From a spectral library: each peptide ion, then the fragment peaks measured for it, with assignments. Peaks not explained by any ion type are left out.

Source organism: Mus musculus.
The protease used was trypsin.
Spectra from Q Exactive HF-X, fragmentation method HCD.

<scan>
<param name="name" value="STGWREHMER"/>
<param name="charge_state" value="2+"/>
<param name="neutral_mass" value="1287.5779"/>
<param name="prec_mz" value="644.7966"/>
<mz>110.071 112.087 158.092 175.119 189.086 429.210 435.202 542.243 557.743 572.261 635.790 636.283 683.285 701.302 717.336 1114.470</mz>
<relInt>25 13 13 100 15 10 12 19 17 33 34 78 13 21 17 21</relInt>
<annotation>"immonium H" "immonium R-17" "y1-17" "y1" "b2" "y6^2" "y3" "y8-17^2" "b9^2" "y4" "p-18^2" "p-17^2" "y5-18" "y5" "b6" "b9"</annotation>
</scan>
Match confidence: 99%